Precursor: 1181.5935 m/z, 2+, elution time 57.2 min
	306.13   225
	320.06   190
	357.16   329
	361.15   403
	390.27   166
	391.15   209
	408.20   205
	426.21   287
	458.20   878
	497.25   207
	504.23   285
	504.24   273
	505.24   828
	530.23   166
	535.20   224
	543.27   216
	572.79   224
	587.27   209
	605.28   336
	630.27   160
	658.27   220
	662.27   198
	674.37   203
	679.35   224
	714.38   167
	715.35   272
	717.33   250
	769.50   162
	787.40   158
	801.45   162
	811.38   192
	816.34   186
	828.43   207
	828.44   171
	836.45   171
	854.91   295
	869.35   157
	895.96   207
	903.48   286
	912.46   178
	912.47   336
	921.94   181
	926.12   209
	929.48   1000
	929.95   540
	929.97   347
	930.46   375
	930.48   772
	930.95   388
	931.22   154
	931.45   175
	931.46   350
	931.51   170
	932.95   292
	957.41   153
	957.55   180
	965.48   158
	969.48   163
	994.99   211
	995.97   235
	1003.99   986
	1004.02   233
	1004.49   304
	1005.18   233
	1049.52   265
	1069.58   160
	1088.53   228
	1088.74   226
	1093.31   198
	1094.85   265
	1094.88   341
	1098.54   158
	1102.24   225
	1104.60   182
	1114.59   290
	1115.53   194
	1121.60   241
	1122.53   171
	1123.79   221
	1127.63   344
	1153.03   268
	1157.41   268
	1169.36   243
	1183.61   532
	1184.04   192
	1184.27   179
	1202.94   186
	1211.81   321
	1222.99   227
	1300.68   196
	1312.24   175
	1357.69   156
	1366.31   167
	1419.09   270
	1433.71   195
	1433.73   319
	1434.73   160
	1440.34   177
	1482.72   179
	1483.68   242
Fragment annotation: 357.16 -> b3, 361.15 -> y3, 458.20 -> y4, 504.23 -> b4, 587.27 -> y5-H2O, 605.28 -> y5, 715.35 -> b6, 717.33 -> y6-NH3 or y13++, 811.38 -> b7-NH3, 828.43 -> b7, 912.47 -> b8-NH3, 929.48 -> b8, 929.95 -> y17++, 1003.99 -> y18++, 1153.03 -> y20++, 1357.69 -> b12, 1433.73 -> y13, 1434.73 -> y13 isotope
Peptide call: GLWFPNITPPAYLTGEFPADR - 99%
Theoretical neutral mass: 2361.1794 Da; Mass error: -2.9 ppm; Explained intensity: 27%; Bond coverage: 10 of 20; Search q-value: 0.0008; Measured neutral mass: 2361.172 Da

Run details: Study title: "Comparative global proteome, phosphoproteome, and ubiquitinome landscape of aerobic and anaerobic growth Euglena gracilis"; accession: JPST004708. The sample was taken from Euglena gracilis. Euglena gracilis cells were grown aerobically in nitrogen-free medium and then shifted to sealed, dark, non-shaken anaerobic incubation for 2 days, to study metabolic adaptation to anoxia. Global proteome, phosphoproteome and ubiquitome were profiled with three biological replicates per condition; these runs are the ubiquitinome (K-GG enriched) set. Sample conditions: strain: NIES-48; material: cells; treatment: aerobic; medium: nitrogen-free modified Cramer-Myers medium pH 3.5; extract: K-epsilon-GG ubiquitin remnant peptide enrichment; method: timsTOF HT, 60 min gradient, DDA. The digest was prepared with trypsin. Low-resolution MS/MS; allow 0.5 m/z on fragment masses.